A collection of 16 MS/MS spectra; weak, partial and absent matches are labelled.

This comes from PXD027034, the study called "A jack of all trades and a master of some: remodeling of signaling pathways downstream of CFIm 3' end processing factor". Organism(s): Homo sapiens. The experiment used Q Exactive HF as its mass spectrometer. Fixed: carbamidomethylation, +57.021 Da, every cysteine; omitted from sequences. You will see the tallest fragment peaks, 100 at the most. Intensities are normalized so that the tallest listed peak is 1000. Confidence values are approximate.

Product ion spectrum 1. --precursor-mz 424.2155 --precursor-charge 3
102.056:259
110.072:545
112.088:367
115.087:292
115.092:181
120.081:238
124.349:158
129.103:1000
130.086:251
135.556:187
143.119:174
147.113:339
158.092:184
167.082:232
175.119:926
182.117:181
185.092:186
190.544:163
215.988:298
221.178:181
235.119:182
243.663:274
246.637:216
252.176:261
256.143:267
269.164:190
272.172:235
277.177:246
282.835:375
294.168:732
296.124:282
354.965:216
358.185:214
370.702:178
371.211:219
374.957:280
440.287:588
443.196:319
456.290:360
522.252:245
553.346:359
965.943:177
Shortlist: unidentified
Neutral mass: 1269.625 Da

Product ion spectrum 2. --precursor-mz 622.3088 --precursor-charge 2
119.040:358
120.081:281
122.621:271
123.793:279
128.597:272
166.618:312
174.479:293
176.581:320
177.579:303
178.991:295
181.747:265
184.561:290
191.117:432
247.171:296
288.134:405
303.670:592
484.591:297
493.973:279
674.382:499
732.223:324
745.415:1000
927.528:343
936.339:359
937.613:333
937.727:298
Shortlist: none found
Neutral mass: 1242.603 Da

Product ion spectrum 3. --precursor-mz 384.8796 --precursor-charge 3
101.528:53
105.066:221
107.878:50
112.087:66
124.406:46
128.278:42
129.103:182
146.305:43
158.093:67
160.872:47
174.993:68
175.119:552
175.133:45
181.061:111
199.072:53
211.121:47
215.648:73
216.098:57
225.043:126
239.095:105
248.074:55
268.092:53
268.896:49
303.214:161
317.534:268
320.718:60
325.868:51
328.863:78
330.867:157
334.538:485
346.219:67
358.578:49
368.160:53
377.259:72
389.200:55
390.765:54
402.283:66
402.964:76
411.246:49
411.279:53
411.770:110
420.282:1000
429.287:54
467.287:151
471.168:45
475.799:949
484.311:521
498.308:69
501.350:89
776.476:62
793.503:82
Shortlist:
1) SQS(+79.97)LRVVKR	99%
Share of listed intensity explained: 31% | Neutral mass: 1151.617 Da
Annotation: [(175.119, "y1+"), (303.214, "y2+"), (402.283, "y3+"), (501.350, "y4+"), (216.098, "b2+"), (158.093, "y1-NH3+"), (320.718, "y5-NH3++"), (377.259, "y6-NH3++"), (420.282, "y7-H3PO4++"), (199.072, "b2-NH3+"), (112.087, "immonium R-NH3")]

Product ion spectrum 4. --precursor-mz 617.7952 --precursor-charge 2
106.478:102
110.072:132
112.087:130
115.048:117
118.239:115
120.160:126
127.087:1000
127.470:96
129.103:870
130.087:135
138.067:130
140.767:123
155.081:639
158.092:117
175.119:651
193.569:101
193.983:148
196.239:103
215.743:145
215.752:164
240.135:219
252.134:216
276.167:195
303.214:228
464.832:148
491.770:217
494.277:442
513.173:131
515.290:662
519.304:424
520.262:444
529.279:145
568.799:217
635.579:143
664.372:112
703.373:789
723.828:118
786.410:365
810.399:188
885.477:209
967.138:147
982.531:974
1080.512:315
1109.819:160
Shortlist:
1) GPPVT(+79.97)PSSEKR	99%
Share of listed intensity explained: 47% | Neutral mass: 1233.576 Da
Annotation: [(175.119, "y1+"), (303.214, "y2+"), (703.373, "y6+"), (1080.512, "y9+"), (155.081, "b2+"), (252.134, "b3+"), (158.092, "y1-NH3+"), (786.410, "y7-H3PO4+"), (885.477, "y8-H3PO4+"), (982.531, "y9-H3PO4+"), (491.770, "y9-H3PO4++"), (127.087, "a2+"), (112.087, "immonium R-NH3")]

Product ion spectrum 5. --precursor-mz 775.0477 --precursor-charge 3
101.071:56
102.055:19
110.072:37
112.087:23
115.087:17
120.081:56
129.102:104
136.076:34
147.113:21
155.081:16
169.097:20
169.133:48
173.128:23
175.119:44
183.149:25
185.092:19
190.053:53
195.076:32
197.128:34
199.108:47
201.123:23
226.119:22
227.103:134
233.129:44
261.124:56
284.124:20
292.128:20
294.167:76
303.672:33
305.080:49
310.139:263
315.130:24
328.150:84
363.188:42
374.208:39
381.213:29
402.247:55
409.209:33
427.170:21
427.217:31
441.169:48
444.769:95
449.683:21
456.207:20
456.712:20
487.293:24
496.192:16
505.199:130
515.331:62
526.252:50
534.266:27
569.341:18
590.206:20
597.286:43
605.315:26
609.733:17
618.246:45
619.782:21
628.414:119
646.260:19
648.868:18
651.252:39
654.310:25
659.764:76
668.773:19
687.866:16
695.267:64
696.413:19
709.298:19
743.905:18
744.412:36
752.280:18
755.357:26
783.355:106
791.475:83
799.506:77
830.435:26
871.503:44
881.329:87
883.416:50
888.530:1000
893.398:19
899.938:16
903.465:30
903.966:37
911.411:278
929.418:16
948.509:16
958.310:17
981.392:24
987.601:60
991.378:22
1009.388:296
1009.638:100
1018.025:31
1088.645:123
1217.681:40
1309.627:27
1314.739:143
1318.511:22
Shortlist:
1) RHS(+79.97)YAGEQPETVPYLLLNR	99%
Share of listed intensity explained: 78% | Neutral mass: 2322.121 Da
Annotation: [(175.119, "y1+"), (402.247, "y3+"), (515.331, "y4+"), (628.414, "y5+"), (791.475, "y6+"), (888.530, "y7+"), (444.769, "y7++"), (987.601, "y8+"), (1088.645, "y9+"), (1217.681, "y10+"), (1314.739, "y11+"), (294.167, "b2+"), (695.267, "b5+"), (752.280, "b6+"), (881.329, "b7+"), (441.169, "b7++"), (1009.388, "b8+"), (505.199, "b8++"), (618.246, "b10++"), (668.773, "b11++"), (871.503, "y7-NH3+"), (648.868, "y11-H2O++"), (363.188, "b3-H3PO4+"), (526.252, "b4-H3PO4+"), (597.286, "b5-H3PO4+"), (654.310, "b6-H3PO4+"), (783.355, "b7-H3PO4+"), (911.411, "b8-H3PO4+"), (991.378, "b8-H2O+"), (456.207, "b8-H3PO4++"), (496.192, "b8-H2O++"), (609.733, "b10-NH3++"), (1318.511, "b11-H2O+"), (619.782, "b11-H3PO4++"), (659.764, "b11-H2O++"), (709.298, "b12-H2O++"), (981.392, "a8+"), (169.133, "internal VP-CO"), (173.128, "internal TV-CO"), (197.128, "internal VP"), (199.108, "internal PE-CO"), (201.123, "internal TV"), (226.119, "internal QP"), (227.103, "internal PE"), (233.129, "internal PY-CO"), (261.124, "internal PY"), (292.128, "internal YAG"), (310.139, "internal PET-H2O"), (315.130, "internal GEQ"), (328.150, "internal PET"), (374.208, "internal PYL"), (427.217, "internal PETV"), (487.293, "internal PYLL"), (101.071, "immonium Q"), (102.055, "immonium E"), (110.072, "immonium H"), (112.087, "immonium R-NH3"), (136.076, "immonium Y"), (456.712, "b8-H3PO4++ 13C")]

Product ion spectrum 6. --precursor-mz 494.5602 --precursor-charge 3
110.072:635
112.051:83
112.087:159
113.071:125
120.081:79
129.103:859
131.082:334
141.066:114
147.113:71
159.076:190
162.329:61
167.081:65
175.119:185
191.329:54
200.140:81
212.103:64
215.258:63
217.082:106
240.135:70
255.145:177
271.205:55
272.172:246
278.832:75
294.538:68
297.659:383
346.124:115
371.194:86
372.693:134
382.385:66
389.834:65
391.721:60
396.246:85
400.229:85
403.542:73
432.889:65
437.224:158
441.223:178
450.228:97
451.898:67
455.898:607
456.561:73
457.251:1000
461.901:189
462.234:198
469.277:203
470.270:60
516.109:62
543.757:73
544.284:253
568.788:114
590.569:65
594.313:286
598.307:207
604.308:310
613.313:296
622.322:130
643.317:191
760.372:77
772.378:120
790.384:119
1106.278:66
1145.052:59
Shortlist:
1) GTASRS(+79.97)TFHGQPR	35%
2) GTAS(+79.97)RSTFHGQPR	35%
3) GTASRST(+79.97)FHGQPR	20%
4) GT(+79.97)ASRSTFHGQPR	5%
The doubt is over which residue is modified.
Neutral mass: 1480.659 Da
Annotation under the best match: [(175.119, "y1+"), (272.172, "y2+"), (400.229, "y3+"), (457.251, "y4+"), (594.313, "y5+"), (297.659, "y5++"), (371.194, "y6++"), (159.076, "b2+"), (255.145, "y2-NH3+"), (613.313, "y11-H3PO4++"), (141.066, "b2-H2O+"), (212.103, "b3-H2O+"), (643.317, "b7-H3PO4+"), (790.384, "b8-H3PO4+"), (131.082, "a2+"), (461.901, "prec-H3PO4+++"), (110.072, "immonium H"), (112.087, "immonium R-NH3"), (120.081, "immonium F"), (462.234, "prec-H3PO4+++ 13C")]

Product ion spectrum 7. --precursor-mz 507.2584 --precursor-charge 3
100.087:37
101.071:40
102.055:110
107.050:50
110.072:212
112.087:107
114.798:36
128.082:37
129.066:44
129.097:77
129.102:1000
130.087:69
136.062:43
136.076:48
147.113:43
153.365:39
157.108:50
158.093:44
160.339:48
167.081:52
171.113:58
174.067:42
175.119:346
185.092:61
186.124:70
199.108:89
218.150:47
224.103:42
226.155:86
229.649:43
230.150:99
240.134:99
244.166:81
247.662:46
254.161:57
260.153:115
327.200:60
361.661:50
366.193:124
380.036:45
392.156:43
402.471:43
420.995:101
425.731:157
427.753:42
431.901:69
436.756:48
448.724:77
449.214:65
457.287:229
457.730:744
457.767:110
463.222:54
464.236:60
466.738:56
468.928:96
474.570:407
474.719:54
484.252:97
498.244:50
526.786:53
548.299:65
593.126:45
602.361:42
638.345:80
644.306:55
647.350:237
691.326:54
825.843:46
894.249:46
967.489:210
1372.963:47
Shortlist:
1) KPTKPESQS(+79.97)PGKR	85%
2) KPTKPES(+79.97)QSPGKR	15%
The doubt is over which residue is modified.
Share of listed intensity explained: 23% | Neutral mass: 1518.753 Da
Annotation under the best match: [(175.119, "y1+"), (457.287, "y4+"), (226.155, "b2+"), (327.200, "b3+"), (157.108, "y1-H2O+"), (158.093, "y1-NH3+"), (967.489, "y9-H3PO4+"), (484.252, "y9-H3PO4++"), (548.299, "y10-H3PO4++"), (647.350, "y12-H3PO4++"), (101.071, "immonium Q"), (102.055, "immonium E"), (112.087, "immonium R-NH3")]

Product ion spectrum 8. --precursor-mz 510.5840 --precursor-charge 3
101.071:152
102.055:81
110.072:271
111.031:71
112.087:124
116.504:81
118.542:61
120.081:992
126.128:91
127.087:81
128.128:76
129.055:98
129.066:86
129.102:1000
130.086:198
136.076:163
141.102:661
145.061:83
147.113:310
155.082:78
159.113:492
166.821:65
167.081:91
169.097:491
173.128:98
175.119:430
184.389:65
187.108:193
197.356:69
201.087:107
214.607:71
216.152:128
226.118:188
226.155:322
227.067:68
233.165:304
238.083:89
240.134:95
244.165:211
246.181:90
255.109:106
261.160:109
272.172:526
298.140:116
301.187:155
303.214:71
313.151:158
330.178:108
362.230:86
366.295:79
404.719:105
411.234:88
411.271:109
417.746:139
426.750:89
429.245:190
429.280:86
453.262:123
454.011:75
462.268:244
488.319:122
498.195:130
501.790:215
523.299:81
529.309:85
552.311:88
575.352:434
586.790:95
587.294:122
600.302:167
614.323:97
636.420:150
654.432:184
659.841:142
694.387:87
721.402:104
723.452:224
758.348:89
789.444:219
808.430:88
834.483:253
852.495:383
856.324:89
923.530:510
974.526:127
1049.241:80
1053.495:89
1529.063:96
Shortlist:
1) LFS(+79.97)QGQDVSNKVK	99%
Share of listed intensity explained: 30% | Neutral mass: 1528.730 Da
Annotation: [(147.113, "y1+"), (246.181, "y2+"), (488.319, "y4+"), (575.352, "y5+"), (789.444, "y7+"), (974.526, "y9+"), (261.160, "b2+"), (856.324, "b7+"), (129.102, "y1-H2O+"), (130.086, "y1-NH3+"), (659.841, "y12-H3PO4++"), (330.178, "b3-H3PO4+"), (758.348, "b7-H3PO4+"), (233.165, "a2+"), (429.245, "internal VSNK"), (101.071, "immonium Q"), (120.081, "immonium F")]

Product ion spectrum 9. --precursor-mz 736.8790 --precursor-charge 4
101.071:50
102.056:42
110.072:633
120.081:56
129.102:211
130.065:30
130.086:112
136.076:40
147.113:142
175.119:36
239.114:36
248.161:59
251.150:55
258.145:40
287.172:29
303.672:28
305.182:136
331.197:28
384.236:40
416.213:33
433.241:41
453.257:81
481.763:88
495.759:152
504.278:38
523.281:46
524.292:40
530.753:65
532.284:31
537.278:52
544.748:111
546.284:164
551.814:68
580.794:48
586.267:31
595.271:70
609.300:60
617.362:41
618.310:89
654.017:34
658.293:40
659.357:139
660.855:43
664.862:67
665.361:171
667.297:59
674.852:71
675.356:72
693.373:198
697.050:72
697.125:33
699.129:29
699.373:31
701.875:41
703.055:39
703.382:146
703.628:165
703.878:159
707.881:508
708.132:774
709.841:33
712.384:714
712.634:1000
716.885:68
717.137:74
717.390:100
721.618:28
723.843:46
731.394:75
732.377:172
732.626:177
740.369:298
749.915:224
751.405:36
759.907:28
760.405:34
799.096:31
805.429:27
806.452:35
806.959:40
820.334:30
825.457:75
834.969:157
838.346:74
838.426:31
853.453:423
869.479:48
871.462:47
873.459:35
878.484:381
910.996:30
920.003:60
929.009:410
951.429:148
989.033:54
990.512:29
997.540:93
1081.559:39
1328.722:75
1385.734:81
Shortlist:
1) RQVS(+79.97)ASELHTSGILGPETLRDLAQGTK	90%
2) RQVSAS(+79.97)ELHTSGILGPETLRDLAQGTK	5%
The doubt is over which residue is modified.
Share of listed intensity explained: 69% | Neutral mass: 2943.487 Da
Annotation under the best match: [(147.113, "y1+"), (248.161, "y2+"), (305.182, "y3+"), (433.241, "y4+"), (504.278, "y5+"), (617.362, "y6+"), (551.814, "y10++"), (1328.722, "y12+"), (664.862, "y12++"), (1385.734, "y13+"), (693.373, "y13++"), (749.915, "y14++"), (806.452, "y15++"), (834.969, "y16++"), (878.484, "y17++"), (929.009, "y18++"), (997.540, "y19++"), (665.361, "y19+++"), (703.055, "y20+++"), (384.236, "b3+"), (838.346, "b7+"), (951.429, "b8+"), (544.748, "b9++"), (595.271, "b10++"), (667.297, "b12++"), (723.843, "b13++"), (129.102, "y1-H2O+"), (130.086, "y1-NH3+"), (287.172, "y3-H2O+"), (416.213, "y4-NH3+"), (871.462, "y8-NH3+"), (869.479, "y17-H2O++"), (920.003, "y18-H2O++"), (989.033, "y19-NH3++"), (453.257, "b4-H3PO4+"), (524.292, "b5-H3PO4+"), (740.369, "b7-H3PO4+"), (820.334, "b7-H2O+"), (853.453, "b8-H3PO4+"), (990.512, "b9-H3PO4+"), (495.759, "b9-H3PO4++"), (546.284, "b10-H3PO4++"), (586.267, "b10-H2O++"), (618.310, "b12-H3PO4++"), (658.293, "b12-H2O++"), (674.852, "b13-H3PO4++"), (731.394, "b14-H3PO4++"), (759.907, "b15-H3PO4++"), (712.384, "prec-H3PO4++++"), (732.626, "prec-NH3++++"), (239.114, "internal HT"), (251.150, "internal LH"), (258.145, "internal SGI"), (101.071, "immonium Q"), (102.056, "immonium E"), (110.072, "immonium H"), (675.356, "b13-H3PO4++ 13C"), (712.634, "prec-H3PO4++++ 13C"), (760.405, "b15-H3PO4++ 13C"), (806.959, "y15++ 13C")]

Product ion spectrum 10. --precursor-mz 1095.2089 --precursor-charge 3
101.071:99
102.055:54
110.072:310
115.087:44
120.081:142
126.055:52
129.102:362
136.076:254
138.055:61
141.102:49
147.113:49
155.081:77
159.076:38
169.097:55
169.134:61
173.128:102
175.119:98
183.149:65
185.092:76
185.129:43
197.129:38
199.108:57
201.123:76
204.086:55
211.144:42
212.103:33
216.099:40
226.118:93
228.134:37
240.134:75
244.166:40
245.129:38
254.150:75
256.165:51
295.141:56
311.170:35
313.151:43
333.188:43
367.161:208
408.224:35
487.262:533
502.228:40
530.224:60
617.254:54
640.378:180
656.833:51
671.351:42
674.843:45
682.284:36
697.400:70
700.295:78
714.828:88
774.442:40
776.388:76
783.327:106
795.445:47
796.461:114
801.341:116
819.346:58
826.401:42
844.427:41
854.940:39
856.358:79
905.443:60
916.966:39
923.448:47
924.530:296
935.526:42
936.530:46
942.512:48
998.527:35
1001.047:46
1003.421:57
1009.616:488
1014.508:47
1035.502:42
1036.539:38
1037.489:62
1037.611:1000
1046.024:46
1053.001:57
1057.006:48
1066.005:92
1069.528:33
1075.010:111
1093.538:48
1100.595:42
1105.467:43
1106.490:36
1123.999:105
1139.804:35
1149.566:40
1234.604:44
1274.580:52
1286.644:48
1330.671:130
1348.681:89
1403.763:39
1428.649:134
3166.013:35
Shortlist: none found
Neutral mass: 3282.605 Da

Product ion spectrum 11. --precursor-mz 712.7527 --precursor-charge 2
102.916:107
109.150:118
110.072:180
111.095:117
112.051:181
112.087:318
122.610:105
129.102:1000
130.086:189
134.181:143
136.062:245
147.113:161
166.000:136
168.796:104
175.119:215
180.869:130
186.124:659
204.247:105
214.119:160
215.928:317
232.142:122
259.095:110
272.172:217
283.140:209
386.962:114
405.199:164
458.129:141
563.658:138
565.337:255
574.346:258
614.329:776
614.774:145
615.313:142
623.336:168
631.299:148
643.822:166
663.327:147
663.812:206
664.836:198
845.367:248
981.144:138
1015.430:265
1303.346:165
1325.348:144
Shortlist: none found
Neutral mass: 1423.491 Da

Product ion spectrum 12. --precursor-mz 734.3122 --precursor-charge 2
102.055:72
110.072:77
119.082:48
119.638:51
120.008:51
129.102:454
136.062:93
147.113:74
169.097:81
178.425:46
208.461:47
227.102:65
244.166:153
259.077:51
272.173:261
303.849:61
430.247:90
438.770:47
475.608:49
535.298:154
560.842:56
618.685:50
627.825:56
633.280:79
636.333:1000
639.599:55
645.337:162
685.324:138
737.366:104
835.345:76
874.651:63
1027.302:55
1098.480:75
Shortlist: unidentified
Neutral mass: 1466.610 Da

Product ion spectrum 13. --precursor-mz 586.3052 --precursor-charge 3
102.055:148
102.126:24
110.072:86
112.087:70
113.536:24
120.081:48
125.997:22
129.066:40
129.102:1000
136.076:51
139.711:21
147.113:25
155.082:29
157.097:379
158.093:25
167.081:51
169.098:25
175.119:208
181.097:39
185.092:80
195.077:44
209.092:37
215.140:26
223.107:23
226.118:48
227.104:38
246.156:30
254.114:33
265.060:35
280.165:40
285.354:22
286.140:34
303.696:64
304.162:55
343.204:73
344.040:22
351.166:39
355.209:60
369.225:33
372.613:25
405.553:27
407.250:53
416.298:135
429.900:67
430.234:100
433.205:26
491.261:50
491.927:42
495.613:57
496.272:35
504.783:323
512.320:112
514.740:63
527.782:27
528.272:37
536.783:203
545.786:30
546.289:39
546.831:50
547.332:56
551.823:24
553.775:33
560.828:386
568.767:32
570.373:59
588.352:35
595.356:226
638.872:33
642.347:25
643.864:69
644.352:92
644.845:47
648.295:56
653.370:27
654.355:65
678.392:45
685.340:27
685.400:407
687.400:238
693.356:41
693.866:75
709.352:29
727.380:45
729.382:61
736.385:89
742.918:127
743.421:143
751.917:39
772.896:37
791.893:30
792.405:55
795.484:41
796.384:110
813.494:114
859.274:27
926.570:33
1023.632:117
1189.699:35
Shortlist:
1) GVEPSPS(+79.97)PIKPGDIKR	99%
Share of listed intensity explained: 53% | Neutral mass: 1755.894 Da
Annotation: [(175.119, "y1+"), (416.298, "y3+"), (588.352, "y5+"), (685.400, "y6+"), (343.204, "y6++"), (813.494, "y7+"), (407.250, "y7++"), (1023.632, "y9+"), (512.320, "y9++"), (736.385, "y13++"), (491.261, "y13+++"), (157.097, "b2+"), (286.140, "b3+"), (791.893, "b15++"), (158.093, "y1-NH3+"), (795.484, "y7-H2O+"), (546.831, "y10-H3PO4++"), (1189.699, "y11-H3PO4+"), (595.356, "y11-H3PO4++"), (638.872, "y12-H3PO4++"), (687.400, "y13-H3PO4++"), (727.380, "y13-H2O++"), (751.917, "y14-H3PO4++"), (129.102, "a2+"), (155.082, "internal PG"), (167.081, "internal PS-H2O"), (185.092, "internal PS"), (209.092, "internal EP-H2O"), (227.104, "internal EP"), (265.060, "internal PS(+79.97)"), (102.055, "immonium E"), (112.087, "immonium R-NH3"), (547.332, "y10-H3PO4++ 13C"), (792.405, "b15++ 13C")]

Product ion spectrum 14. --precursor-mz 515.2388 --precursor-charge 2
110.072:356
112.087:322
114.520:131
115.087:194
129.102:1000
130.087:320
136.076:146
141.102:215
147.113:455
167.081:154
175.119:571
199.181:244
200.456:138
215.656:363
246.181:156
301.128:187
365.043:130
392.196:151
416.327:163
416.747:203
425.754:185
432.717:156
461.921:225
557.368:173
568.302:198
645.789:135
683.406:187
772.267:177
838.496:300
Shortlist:
1) M(+15.99)TGS(+79.97)PTLVK	75%
2) M(+15.99)T(+79.97)GSPTLVK	20%
The doubt is over which residue is modified.
Neutral mass: 1028.463 Da
Annotation under the best match: [(147.113, "y1+"), (246.181, "y2+"), (557.368, "y5+"), (129.102, "y1-H2O+"), (130.087, "y1-NH3+"), (683.406, "y7-H3PO4+"), (432.717, "y8-H2O++")]

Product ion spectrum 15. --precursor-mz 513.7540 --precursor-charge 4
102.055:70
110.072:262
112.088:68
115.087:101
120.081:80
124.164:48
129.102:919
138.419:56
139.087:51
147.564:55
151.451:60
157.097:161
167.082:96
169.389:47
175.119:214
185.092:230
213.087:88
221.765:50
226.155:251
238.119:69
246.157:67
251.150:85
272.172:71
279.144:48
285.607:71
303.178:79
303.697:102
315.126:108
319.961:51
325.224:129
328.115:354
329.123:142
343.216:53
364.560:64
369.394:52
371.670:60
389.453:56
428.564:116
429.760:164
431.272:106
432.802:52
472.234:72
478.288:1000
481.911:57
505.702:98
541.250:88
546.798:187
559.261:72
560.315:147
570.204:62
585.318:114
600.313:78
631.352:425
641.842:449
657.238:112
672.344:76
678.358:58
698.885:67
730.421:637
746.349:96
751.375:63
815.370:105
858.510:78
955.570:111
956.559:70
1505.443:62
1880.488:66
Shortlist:
1) SPS(+79.97)PAHLPDDPKVAEKQR	70%
2) S(+79.97)PSPAHLPDDPKVAEKQR	25%
The doubt is over which residue is modified.
Neutral mass: 2050.987 Da
Annotation under the best match: [(175.119, "y1+"), (303.178, "y2+"), (431.272, "y3+"), (560.315, "y4+"), (631.352, "y5+"), (730.421, "y6+"), (858.510, "y7+"), (429.760, "y7++"), (955.570, "y8+"), (478.288, "y8++"), (641.842, "y11++"), (185.092, "b2+"), (657.238, "b6+"), (329.123, "b6++"), (541.250, "b15+++"), (167.082, "b2-H2O+"), (559.261, "b6-H3PO4+"), (672.344, "b7-H3PO4+"), (157.097, "a2+"), (213.087, "internal PD"), (226.155, "internal PK"), (251.150, "internal HL"), (325.224, "internal PKV"), (328.115, "internal PDD"), (570.204, "internal PS(+79.97)PAH"), (102.055, "immonium E"), (110.072, "immonium H"), (112.088, "immonium R-NH3"), (956.559, "y8+ 13C")]

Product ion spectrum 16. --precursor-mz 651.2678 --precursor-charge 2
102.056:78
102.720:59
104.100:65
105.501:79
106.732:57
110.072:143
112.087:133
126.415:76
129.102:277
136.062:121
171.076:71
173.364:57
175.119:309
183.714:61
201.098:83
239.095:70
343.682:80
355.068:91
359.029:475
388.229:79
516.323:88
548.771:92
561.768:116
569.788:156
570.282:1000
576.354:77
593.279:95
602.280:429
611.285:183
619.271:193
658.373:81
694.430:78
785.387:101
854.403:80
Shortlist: unassigned
Neutral mass: 1300.521 Da